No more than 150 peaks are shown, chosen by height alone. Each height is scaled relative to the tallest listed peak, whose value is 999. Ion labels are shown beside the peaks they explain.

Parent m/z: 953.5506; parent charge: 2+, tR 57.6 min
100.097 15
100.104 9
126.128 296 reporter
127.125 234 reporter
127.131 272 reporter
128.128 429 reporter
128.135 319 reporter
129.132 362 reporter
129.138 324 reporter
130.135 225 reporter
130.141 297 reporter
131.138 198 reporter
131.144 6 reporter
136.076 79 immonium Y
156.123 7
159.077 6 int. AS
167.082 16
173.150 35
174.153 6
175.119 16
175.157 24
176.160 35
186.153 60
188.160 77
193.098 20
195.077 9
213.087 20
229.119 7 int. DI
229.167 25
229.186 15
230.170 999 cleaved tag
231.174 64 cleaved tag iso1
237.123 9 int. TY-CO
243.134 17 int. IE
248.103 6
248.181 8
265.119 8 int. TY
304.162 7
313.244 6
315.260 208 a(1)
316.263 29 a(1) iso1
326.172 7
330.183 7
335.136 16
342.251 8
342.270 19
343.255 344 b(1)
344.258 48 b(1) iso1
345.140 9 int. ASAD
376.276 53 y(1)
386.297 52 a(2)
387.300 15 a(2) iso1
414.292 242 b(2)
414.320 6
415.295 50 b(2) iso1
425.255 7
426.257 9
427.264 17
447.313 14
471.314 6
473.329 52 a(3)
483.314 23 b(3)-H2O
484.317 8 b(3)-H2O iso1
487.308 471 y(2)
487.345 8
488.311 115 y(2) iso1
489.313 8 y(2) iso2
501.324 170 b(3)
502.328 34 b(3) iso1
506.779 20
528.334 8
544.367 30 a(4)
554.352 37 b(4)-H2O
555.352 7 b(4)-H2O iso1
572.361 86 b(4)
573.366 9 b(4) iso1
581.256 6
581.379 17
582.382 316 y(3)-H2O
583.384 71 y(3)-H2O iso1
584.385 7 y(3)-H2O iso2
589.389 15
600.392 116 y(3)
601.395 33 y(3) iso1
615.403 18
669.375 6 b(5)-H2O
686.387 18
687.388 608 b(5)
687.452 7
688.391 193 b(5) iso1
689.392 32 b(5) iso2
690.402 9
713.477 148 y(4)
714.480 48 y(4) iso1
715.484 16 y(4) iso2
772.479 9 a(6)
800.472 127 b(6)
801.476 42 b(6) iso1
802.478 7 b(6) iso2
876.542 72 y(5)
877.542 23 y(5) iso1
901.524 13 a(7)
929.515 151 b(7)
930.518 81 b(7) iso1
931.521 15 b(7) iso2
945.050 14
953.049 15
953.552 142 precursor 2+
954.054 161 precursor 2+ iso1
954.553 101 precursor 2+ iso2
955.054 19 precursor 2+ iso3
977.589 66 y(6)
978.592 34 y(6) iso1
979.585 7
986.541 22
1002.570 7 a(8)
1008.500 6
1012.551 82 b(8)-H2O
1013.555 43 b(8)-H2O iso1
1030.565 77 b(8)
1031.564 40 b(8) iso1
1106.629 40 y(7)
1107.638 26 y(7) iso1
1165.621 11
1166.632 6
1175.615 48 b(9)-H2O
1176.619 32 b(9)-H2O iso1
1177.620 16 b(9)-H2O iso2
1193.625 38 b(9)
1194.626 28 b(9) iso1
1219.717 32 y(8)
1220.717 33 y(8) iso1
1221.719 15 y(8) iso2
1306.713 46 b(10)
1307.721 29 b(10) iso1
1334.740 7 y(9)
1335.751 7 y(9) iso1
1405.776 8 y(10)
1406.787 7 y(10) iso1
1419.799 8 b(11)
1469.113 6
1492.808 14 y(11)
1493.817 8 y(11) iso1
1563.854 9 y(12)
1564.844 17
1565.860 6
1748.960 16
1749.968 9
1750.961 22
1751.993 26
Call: [TMT6plex]-LASADIETYLLE[Dehydrated]K[TMT6plex] (confidence 90%)
Mods: a TMT 6/10/11-plex tag on the N-terminus, dehydration on E12 and a TMT 6/10/11-plex tag on K13 | Calculated mass: 1905.0865 Da | Explained intensity: 92% | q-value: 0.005

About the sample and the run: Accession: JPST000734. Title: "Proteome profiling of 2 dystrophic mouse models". Taxonomy: Mus musculus. The sample: strain: C57BL/6 background; material: tibialis anterior muscle; health: mixed: healthy and Duchenne muscular dystrophy models; multiplexed genotypes: wild type, mdx, mdx52 (3 mice each); fraction: IEF fraction 41. Protease used: trypsin. The instrument in this experiment was Q Exactive; ions were fragmented by HCD.